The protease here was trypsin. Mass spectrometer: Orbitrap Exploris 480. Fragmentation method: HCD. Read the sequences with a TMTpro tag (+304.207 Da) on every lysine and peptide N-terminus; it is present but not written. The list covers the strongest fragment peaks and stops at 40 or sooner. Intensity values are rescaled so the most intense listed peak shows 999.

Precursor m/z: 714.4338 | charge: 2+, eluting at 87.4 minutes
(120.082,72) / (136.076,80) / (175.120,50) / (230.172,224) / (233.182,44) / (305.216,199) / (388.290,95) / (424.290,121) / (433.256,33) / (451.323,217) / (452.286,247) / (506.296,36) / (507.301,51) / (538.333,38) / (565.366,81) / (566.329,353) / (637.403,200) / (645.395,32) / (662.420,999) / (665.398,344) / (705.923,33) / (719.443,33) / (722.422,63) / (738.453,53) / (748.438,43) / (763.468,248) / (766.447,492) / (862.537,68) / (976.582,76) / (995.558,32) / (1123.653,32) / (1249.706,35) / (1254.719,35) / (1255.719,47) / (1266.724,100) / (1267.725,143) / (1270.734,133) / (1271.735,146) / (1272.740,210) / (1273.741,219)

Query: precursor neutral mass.
Using (m/z − 1.00728) × 2, the mass is 1426.853 Da.

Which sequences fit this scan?
FNVTPNK
How sure: near certain, 99%

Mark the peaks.
y1 = 451.32, y2 = 565.37, y3 = 662.42, y4 = 763.47, y5 = 862.54, y6 = 976.58, b1 = 452.29, b2 = 566.33, b3 = 665.40, b4 = 766.45, y3-17 = 645.40, b4-18 = 748.44, a1 = 424.29, a2 = 538.33, a3 = 637.40, a4 = 738.45, p-17^2+ = 705.92, immonium F = 120.08, tag ion = 305.22